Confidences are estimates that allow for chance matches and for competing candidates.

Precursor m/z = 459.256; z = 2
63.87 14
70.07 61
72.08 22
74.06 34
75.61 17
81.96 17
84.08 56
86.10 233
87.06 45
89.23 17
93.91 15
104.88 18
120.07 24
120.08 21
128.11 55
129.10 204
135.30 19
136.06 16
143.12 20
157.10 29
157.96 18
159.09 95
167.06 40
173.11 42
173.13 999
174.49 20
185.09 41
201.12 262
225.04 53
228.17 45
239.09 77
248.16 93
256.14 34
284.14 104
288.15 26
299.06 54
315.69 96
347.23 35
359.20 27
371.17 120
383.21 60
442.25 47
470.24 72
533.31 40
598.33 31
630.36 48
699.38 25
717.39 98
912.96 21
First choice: SISPWVKT, probability 99%
Matched intensity: 76%
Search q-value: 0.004
Measured neutral mass: 916.497 Da
Cleavage: one end was not made by the enzyme
Assignments:
| m/z | ion |
|---|---|
| 173.13 | a2 |
| 201.12 | b2 |
| 86.10 | immonium L/I |
| 371.17 | int(SPW) |
| 284.14 | int(PW) |
| 717.39 | y6 |
| 315.69 | y5^2 |
| 159.09 | immonium W |
| 248.16 | y2 |
| 470.24 | int(SPWV) |
| 70.07 | immonium P |
| 383.21 | int(PWV) |
| 84.08 | immonium K-NH3 |
| 630.36 | y5 |
| 228.17 | int(VK) |
| 185.09 | int(SP) |
| 533.31 | y4 |
| 347.23 | y3 |
| 74.06 | immonium T |
| 256.14 | int(PW-CO) |
| 157.10 | int(SP-CO) |
| 359.20 | y6^2 |
| 288.15 | b3 |
| 699.38 | y6-H2O |
| 120.07 | y1 |
| 72.08 | immonium V |

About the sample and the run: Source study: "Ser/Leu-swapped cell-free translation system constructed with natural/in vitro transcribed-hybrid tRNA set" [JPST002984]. Conditions of this sample: organism: none (cell-free translation system, Escherichia coli components); material: cell-free translation products (peptides). Digest: trypsin. Spectra were recorded on Q Exactive using HCD fragmentation.